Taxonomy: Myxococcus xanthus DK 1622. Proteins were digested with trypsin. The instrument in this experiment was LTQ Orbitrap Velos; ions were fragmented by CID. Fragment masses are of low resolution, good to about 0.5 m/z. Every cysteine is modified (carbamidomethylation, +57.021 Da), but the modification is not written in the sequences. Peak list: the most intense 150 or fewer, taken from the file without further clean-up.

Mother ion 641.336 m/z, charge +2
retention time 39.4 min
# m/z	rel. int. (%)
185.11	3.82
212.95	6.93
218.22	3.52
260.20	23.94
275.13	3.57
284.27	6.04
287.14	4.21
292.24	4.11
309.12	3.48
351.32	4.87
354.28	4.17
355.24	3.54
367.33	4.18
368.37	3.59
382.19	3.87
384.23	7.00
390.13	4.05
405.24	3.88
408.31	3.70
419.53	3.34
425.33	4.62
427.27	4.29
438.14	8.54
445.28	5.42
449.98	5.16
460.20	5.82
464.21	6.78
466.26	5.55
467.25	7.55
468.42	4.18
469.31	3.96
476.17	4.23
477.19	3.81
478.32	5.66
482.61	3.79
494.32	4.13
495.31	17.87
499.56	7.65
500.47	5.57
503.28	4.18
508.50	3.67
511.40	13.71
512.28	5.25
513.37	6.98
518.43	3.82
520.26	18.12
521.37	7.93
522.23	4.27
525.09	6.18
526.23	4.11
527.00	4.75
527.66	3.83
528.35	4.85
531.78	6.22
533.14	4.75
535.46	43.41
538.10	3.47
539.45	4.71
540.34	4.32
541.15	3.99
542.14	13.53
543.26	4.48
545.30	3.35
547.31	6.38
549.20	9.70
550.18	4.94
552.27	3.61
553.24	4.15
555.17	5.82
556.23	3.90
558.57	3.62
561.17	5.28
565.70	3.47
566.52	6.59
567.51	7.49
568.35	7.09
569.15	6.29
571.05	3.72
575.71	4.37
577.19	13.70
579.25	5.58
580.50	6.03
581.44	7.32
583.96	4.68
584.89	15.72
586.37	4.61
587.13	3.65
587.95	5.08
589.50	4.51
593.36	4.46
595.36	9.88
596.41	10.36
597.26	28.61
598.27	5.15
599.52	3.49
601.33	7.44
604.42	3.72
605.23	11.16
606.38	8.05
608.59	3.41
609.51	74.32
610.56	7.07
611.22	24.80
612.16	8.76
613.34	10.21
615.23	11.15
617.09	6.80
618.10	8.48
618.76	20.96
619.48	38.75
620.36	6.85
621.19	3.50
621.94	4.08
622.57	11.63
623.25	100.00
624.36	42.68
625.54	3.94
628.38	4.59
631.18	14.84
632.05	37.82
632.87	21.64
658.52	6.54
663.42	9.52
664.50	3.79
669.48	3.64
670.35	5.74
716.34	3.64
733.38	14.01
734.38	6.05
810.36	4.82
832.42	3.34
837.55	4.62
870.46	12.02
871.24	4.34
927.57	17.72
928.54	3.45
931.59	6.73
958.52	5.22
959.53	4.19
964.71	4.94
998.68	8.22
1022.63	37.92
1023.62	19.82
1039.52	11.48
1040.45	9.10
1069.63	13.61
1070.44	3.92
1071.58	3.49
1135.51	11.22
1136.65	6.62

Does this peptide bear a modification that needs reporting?
Yes - oxidation on M9.

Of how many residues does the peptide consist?
12 residues in total.

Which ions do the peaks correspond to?
535.46 y10++
619.48 y5+
1022.63 b10+
632.05 parent-H2O++
260.20 y2+
1023.62 b10+ isotope
927.57 y8+
584.89 y11++
733.38 y6+
1069.63 y10+
870.46 y7+
1135.51 b11+
663.42 b7+
998.68 y9+
620.36 y5+ isotope
1136.65 b11+ isotope
734.38 y6+ isotope
284.27 b3+
1070.44 y10+ isotope
664.50 b7+ isotope
928.54 y8+ isotope

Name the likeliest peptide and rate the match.
LVAAGHNPM[Oxidation]DIK
Assignment confidence: firm, 99%
Alternatives: -

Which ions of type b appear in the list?
b3, b7, b10 and b11.